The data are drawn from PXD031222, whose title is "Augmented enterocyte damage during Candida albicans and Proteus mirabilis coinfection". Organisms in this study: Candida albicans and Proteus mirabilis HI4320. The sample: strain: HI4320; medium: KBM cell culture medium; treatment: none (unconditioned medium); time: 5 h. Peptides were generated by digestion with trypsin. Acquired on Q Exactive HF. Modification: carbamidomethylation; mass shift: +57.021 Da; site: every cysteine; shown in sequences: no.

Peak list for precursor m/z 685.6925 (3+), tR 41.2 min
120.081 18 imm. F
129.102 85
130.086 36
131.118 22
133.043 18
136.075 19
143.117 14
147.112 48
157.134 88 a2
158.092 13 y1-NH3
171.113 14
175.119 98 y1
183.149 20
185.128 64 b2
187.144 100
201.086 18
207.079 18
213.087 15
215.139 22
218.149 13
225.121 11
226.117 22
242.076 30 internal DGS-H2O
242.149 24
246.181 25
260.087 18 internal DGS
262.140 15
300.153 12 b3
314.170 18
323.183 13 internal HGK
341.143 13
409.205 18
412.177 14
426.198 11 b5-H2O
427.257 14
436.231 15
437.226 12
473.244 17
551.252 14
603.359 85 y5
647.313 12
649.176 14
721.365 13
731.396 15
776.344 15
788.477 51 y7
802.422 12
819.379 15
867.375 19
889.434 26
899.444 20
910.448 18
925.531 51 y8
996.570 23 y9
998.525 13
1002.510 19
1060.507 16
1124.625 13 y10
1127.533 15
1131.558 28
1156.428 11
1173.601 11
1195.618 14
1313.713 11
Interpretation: LADGSVAESTQAHGKPALFR
Confidence in the match: 90%
Could also be: n/a
Modified residues: none
Molecular formula: C89H143N27O29
Precursor error: +0.6 ppm
Cleavages seen: 8 of 19
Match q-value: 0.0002
Source protein: Peptidyl-prolyl cis-trans isomerase (fkpB, B4F2T7)
Residues: 19-38
Residues the ladder does not order: L1-A2, G4-T10, G14-K15, P16-F19